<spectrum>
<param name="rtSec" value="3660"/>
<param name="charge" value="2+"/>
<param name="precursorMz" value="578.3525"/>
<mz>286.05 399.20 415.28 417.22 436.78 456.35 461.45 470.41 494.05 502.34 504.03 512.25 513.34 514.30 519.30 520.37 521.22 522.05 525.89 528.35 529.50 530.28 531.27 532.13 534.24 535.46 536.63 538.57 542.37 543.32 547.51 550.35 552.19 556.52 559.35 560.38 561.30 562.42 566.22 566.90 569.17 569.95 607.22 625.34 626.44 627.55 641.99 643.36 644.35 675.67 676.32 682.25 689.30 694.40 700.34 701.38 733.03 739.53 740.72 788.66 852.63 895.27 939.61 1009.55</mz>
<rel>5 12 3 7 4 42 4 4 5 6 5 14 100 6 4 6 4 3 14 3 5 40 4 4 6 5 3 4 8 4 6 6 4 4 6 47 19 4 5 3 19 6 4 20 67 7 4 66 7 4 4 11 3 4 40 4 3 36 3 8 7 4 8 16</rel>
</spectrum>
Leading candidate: DTSLLIGPLVK 99%
Modifications: none
Calculated mass: 1154.6911 Da
Bond coverage: 7 of 10
Observed mass: 1154.690 Da
Assignments: y5 (513.34), y6 (626.44), b6 (643.36), y4 (456.35), b5 (530.28), b7 (700.34), y7 (739.53), b6-18 (625.34), p-18^2 (569.17), b10 (1009.55), b5-18 (512.25), b4-18 (399.20), b7-18 (682.25), y9 (939.61), y6 isotope (627.55), b4 (417.22), y8 (852.63), b6 isotope (644.35), y5 isotope (514.30), b3-18 (286.05), b7 isotope (701.38), b5 isotope (531.27), y7 isotope (740.72)

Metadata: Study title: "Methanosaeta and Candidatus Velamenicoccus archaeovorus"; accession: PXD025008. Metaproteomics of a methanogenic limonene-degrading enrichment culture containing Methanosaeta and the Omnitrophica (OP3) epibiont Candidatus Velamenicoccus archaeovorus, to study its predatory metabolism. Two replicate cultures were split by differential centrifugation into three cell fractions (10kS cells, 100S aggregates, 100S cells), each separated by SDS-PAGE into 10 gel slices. The sample: run type: fraction series; organism: Methanosaeta and Candidatus Velamenicoccus archaeovorus (enrichment culture); material: cells; medium: methanogenic medium with limonene as carbon source; extract: 10 000 S pellet (10kS cells); fraction: gel slice 01. Digestion: trypsin. Tandem mass spectra were obtained on LTQ Orbitrap Velos by means of CID fragmentation. Fragment m/z values are accurate only to about 0.5.